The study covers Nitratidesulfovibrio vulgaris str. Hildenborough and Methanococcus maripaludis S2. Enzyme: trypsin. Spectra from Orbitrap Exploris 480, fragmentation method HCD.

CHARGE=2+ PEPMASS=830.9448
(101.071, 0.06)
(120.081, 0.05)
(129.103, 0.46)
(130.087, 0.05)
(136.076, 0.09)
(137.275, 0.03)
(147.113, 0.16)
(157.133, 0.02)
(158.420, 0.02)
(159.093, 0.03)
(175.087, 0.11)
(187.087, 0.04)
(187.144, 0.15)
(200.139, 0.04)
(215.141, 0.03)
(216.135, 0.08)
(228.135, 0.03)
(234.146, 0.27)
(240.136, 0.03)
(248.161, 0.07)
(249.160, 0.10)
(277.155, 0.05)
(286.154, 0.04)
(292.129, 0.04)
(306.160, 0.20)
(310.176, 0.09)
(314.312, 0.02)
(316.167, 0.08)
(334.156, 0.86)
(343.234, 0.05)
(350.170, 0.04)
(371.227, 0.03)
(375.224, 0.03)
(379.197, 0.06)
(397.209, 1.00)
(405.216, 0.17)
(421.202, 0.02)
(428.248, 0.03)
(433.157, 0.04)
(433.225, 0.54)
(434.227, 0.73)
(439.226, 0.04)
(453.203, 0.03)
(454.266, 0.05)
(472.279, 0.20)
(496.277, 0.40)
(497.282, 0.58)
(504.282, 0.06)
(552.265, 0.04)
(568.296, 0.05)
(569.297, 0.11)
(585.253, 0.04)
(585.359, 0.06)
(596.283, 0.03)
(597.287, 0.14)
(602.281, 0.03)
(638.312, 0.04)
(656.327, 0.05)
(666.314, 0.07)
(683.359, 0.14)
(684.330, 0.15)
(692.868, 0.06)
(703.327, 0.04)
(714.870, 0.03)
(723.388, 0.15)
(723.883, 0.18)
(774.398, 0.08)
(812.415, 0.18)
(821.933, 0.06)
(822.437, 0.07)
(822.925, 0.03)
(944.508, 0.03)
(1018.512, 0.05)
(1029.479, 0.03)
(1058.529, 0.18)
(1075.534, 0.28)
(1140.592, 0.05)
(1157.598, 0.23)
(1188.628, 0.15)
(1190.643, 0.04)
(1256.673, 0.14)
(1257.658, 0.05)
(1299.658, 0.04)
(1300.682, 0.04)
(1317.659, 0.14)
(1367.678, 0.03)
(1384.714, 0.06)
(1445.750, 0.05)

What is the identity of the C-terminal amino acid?
Lysine [K].

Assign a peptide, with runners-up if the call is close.
LYQVVNTFRYETK [0.95]

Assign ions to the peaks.
101.071 = Imm-Q; 120.081 = Imm-F; 129.103 = y1-H2O; 130.087 = y1-NH3; 136.076 = Imm-Y; 147.113 = y1; 248.161 = y2; 249.160 = a2; 277.155 = b2; 405.216 = b3; 504.282 = b4; 692.868 = y11^2; 774.398 = y12^2; 821.933 = parent-H2O^2; 822.437 = parent-H2O^2 iso1; 1058.529 = y8; 1157.598 = y9; 1256.673 = y10; 1384.714 = y11
Probably mixed in: TLKEIGTTLTYEYK, charge 2, m/z 830.45; its peaks: 215.141 = b2; 310.176 = y2; 343.234 = b3; 472.279 = b4; 585.359 = b5; 602.281 = y4; 703.327 = y5; 1018.512 = y8; 1075.534 = y9; 1317.659 = y11; 1445.750 = y12